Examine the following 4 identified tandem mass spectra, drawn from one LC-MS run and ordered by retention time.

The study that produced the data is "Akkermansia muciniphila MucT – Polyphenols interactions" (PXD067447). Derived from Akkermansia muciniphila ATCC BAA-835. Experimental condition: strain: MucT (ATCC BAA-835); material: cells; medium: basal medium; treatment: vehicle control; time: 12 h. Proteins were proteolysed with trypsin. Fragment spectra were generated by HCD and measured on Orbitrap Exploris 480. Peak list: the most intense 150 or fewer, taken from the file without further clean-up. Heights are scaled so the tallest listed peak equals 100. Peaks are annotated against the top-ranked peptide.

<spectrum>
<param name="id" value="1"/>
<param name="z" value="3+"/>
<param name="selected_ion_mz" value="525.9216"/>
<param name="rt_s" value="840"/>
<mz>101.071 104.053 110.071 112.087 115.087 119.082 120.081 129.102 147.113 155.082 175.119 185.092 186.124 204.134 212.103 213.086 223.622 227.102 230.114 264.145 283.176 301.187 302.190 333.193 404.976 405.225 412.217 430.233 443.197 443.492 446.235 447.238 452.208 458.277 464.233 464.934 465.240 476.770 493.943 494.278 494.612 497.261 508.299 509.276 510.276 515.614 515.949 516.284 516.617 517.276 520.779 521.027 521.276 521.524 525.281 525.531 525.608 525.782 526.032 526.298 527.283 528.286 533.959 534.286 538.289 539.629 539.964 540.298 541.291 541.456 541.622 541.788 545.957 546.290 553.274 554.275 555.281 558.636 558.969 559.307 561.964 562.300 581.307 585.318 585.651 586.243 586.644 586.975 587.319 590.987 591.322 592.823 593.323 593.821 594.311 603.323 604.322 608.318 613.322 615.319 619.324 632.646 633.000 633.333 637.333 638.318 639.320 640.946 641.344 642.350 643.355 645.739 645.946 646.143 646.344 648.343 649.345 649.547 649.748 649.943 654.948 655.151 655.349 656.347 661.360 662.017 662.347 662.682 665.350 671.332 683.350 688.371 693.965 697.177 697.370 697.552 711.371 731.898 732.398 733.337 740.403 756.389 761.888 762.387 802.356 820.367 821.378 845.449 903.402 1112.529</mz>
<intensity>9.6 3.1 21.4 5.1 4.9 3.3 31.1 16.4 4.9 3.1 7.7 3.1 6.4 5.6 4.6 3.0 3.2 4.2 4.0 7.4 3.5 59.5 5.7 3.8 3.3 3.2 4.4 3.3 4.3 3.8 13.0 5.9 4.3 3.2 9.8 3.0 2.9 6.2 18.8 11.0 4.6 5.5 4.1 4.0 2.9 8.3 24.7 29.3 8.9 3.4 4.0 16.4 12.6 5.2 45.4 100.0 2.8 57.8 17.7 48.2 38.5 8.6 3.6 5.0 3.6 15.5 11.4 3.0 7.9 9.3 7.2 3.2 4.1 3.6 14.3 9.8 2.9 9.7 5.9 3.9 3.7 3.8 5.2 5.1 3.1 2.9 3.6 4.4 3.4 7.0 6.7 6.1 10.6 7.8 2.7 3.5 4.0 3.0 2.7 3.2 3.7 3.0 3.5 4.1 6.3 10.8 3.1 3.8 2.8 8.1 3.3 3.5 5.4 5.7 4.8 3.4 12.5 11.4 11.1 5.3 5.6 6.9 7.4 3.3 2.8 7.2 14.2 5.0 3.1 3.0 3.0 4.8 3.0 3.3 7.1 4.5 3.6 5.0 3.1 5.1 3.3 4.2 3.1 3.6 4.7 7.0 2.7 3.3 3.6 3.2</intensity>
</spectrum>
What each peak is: 301.187 (y3), 120.081 (Imm-F), 129.102 (y1-H2O), 638.318 (y6-NH3), 464.233 (b4), 101.071 (Imm-Q), 264.145 (y5++), 655.349 (y6), 820.367 (b8), 186.124 (y2-H2O), 637.333 (y6-H2O), 302.190 (y3 iso1), 204.134 (y2), 733.337 (b7), 147.113 (y1), 802.356 (b8-H2O), 412.217 (y4-H2O), 452.208 (b9-H2O++), 756.389 (y7), 509.276 (y5-H2O), 333.193 (b3), 903.402 (b9-H2O), 283.176 (y3-H2O), 430.233 (y4), 656.347 (y6 iso1), 1112.529 (y11), 639.320 (y6-NH3 iso1), 104.053 (Imm-M), 465.240 (b4 iso1), 586.243 (int PDGSTQ), 821.378 (b8 iso1)
Assignment: FGKMPDGSTQPEPGK (99%)
Error: +2.0 ppm
Intensity explained: 20%
Organism: Akkermansia muciniphila

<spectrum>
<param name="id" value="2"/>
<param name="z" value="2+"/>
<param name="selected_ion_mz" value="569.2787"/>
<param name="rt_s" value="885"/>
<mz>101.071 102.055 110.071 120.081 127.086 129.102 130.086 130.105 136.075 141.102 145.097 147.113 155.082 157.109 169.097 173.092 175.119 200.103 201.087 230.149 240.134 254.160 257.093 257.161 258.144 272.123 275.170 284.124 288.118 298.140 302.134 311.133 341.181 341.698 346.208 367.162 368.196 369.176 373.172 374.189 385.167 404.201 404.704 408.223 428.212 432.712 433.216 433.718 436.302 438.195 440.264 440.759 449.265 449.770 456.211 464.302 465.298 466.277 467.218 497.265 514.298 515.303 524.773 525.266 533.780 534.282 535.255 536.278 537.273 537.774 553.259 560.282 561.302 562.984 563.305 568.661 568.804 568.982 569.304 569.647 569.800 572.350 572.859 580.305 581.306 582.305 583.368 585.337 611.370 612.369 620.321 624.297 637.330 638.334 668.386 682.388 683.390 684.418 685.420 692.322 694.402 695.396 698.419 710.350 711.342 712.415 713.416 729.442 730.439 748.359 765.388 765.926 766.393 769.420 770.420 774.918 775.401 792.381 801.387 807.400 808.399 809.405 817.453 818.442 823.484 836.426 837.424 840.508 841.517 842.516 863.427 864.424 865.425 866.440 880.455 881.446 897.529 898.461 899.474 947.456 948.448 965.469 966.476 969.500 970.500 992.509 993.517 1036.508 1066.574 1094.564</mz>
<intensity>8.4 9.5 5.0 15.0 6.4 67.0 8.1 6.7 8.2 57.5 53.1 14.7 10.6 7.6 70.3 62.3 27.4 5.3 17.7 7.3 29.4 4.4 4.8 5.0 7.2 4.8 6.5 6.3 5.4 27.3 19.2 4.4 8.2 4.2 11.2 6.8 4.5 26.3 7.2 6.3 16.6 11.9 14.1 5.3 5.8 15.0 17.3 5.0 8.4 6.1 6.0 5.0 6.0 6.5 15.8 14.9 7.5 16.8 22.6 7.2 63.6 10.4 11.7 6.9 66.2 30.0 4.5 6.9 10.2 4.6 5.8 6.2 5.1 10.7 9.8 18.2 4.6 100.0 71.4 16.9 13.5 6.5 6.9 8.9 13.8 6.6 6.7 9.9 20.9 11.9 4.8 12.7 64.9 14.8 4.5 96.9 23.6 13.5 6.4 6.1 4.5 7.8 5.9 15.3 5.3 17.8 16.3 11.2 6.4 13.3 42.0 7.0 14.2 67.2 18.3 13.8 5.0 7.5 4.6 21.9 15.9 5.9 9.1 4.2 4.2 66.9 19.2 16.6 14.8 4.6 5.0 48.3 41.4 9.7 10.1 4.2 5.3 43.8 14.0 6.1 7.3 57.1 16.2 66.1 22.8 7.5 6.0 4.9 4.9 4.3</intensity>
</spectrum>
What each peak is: 836.426 (y7), 637.330 (y5), 173.092 (b2), 965.469 (y8), 145.097 (a2), 765.388 (y6), 175.119 (y1), 837.424 (y7 iso1), 302.134 (b3), 966.476 (y8 iso1), 638.334 (y5 iso1), 766.393 (y6 iso1), 748.359 (y6-NH3), 155.082 (b2-H2O), 102.055 (Imm-E), 580.305 (y4), 101.071 (Imm-Q), 136.075 (Imm-Y), 157.109 (y1-H2O), 948.448 (y8-NH3), 373.172 (b4), 374.189 (y6-H2O++), 284.124 (b3-H2O), 947.456 (y8-H2O), 1036.508 (y9), 272.123 (int AEA)
Assignment: TAEAQGLYER (99%)
Error: -2.9 ppm
Intensity explained: 22%
Organism: Akkermansia muciniphila
Apparently also in the isolation window: RPPIFTKGPEDYKR [z=3] - 254.160 (b2), 466.277 (y3), 581.306 (y4), 611.370 (b5), 710.350 (y5), 712.415 (b6), 807.400 (y6), 840.508 (b7), 864.424 (y7), 897.529 (b8), 992.509 (y8)

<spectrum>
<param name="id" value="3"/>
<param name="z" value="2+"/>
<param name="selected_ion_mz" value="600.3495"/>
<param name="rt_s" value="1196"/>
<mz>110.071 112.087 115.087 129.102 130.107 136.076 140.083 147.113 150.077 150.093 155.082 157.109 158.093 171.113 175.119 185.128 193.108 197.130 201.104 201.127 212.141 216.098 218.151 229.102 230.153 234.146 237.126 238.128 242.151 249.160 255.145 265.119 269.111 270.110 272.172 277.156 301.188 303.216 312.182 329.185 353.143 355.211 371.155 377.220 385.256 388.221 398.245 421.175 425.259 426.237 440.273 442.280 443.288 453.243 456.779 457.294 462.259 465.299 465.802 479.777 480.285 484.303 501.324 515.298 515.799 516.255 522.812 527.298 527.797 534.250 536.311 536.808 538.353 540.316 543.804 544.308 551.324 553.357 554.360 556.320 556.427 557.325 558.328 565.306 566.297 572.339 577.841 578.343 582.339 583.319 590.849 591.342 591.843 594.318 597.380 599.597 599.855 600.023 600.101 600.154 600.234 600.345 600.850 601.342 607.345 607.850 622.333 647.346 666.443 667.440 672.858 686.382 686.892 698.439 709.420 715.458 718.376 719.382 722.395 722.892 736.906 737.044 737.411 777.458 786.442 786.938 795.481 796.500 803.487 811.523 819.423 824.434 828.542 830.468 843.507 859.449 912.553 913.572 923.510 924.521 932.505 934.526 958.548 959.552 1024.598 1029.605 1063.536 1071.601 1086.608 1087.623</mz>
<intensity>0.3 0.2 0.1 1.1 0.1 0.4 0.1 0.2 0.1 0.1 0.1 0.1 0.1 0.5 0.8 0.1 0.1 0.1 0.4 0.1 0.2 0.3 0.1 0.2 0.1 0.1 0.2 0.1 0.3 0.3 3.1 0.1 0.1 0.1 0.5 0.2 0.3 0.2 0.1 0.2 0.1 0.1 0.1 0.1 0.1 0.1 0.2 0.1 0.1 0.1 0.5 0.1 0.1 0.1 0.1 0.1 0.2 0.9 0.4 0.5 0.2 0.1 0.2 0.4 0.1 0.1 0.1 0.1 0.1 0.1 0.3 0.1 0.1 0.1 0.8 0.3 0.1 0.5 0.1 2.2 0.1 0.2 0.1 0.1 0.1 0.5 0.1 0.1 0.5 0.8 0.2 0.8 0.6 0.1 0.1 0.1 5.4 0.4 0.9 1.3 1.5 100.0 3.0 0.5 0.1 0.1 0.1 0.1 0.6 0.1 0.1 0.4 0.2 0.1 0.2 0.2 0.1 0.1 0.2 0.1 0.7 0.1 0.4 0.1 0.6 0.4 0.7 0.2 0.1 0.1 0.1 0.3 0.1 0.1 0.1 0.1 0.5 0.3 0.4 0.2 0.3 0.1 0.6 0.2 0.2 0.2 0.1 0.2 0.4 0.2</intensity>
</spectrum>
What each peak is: 600.345 (precursor++), 600.850 (precursor++ iso1), 129.102 (y1-H2O), 543.804 (y9++), 591.342 (precursor-H2O++), 795.481 (y6), 666.443 (y5), 958.548 (y7), 591.843 (precursor-H2O++ iso1), 479.777 (y7++), 171.113 (b2), 553.357 (y4), 440.273 (y3), 1086.608 (y9), 515.298 (y8++), 136.076 (Imm-Y), 544.308 (y9++ iso1), 242.151 (b3), 110.071 (Imm-H), 303.216 (y2), 398.245 (y6++), 959.552 (y7 iso1), 112.087 (Imm-R-NH3), 147.113 (y1), 647.346 (b6), 527.298 (b9++), 667.440 (y5 iso1), 534.250 (b5), 421.175 (int GAYE), 515.799 (y8++ iso1), 554.360 (y4 iso1), 527.797 (b9++ iso1), 130.107 (y1-H2O iso1)
Assignment: LGAYELLHRK (99%)
Error: +1.8 ppm
Intensity explained: 76%
Organism: Akkermansia muciniphila

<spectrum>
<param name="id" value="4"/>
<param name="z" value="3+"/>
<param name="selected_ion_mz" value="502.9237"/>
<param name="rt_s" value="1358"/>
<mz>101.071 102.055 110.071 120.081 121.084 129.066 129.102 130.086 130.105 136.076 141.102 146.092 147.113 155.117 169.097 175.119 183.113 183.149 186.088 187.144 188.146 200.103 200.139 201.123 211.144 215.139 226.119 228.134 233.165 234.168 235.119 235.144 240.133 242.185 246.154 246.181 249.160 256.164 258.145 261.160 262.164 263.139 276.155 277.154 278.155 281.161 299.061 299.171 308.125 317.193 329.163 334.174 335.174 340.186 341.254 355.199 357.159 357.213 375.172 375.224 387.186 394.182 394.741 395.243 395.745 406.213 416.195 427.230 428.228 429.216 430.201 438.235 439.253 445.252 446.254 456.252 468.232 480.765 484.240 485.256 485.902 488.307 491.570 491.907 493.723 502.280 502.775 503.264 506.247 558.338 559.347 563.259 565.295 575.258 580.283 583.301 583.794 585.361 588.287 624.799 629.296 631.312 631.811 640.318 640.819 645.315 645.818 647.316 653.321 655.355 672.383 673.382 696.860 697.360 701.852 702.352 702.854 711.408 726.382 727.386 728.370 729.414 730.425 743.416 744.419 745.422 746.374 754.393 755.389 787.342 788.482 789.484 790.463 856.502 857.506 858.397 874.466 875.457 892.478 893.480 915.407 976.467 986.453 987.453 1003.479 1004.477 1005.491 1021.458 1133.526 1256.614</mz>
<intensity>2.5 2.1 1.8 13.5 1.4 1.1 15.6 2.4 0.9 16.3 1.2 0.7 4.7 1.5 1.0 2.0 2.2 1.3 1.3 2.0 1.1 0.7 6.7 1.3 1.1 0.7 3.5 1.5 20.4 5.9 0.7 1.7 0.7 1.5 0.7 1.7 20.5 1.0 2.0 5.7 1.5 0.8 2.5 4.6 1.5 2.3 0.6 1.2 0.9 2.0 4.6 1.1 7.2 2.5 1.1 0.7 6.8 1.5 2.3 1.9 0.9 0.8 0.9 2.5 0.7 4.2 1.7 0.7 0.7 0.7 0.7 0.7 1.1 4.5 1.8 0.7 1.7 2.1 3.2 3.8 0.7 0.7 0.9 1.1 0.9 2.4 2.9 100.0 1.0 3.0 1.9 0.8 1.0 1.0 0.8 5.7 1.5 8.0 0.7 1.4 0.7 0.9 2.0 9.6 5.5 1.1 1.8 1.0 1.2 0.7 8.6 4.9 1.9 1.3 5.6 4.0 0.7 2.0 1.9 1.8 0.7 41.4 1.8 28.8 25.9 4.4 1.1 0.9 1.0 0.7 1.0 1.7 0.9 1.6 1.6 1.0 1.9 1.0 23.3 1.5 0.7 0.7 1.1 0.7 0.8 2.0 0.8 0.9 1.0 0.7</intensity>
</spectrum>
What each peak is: 129.102 (y1-H2O), 120.081 (Imm-F), 640.318 (y11++), 200.139 (a2), 583.301 (y10++), 640.819 (y11++ iso1), 147.113 (y1), 276.155 (y2), 130.086 (y1-NH3), 102.055 (Imm-E), 258.145 (y2-H2O), 631.811 (y11-NH3++), 696.860 (y12++), 228.134 (b2), 121.084 (Imm-F iso1), 697.360 (y12++ iso1), 653.321 (y5), 506.247 (y4), 130.105 (y1-H2O iso1), 387.186 (y3-H2O), 631.312 (y11-H2O++)
Assignment: NLNGLRGEFTEEK (90%)
Error: +1.2 ppm
Intensity explained: 14%
Organism: Akkermansia muciniphila
Apparently also in the isolation window: FIANLQAAR [z=2] - 175.119 (y1), 246.154 (y2), 261.160 (b2), 317.193 (y3), 445.252 (y4), 558.338 (y5), 672.383 (y6), 743.416 (y7), 856.502 (y8)